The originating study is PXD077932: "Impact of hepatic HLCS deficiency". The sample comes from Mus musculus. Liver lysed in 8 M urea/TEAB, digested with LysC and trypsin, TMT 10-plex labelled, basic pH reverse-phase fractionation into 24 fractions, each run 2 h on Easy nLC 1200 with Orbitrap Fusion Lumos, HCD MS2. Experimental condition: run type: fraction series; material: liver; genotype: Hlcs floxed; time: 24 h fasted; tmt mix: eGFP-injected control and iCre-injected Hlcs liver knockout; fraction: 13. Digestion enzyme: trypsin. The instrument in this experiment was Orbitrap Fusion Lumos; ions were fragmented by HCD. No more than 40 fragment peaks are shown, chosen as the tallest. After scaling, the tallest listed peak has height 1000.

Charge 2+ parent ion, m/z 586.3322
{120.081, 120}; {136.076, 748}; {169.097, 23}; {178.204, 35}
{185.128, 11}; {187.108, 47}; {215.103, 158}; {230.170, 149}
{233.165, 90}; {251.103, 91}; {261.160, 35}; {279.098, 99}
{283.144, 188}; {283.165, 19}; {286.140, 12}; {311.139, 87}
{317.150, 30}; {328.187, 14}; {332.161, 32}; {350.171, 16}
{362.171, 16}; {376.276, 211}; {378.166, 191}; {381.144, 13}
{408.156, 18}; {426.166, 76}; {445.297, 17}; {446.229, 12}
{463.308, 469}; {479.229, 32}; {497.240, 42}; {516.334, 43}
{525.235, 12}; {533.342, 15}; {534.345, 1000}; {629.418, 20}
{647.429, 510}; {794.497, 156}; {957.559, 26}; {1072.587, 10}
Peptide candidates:
1. VDYFIASK(tmt) [99%]
Mods: a TMT 6/10/11-plex tag on K8
Molecular formula: C53[13C]4H87N10[15N]O15
Error: +0.9 ppm
Intensity explained: 94%
Bond coverage: 7 of 7
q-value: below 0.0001
From protein: Translocation protein SEC62 (Sec62, Q8BU14)
Order not shown by the fragments: none
Fragment matches: immonium F 120.081, immonium Y 136.076, internal IA 185.128, a2 187.108, b2 215.103, whole tag 230.170, internal FI-28 233.165, internal DY-28 251.103, internal FI 261.160, internal DY 279.098, internal YF-28 283.144, internal YF 311.139, a3 350.171, y1 376.276, b3 378.166, internal DYF 426.166, y2-18 445.297, y2 463.308, a4 497.240, y3-18 516.334, b4 525.235, y3 534.345, y4-18 629.418, y4 647.429, y5 794.497, y6 957.559, y7 1072.587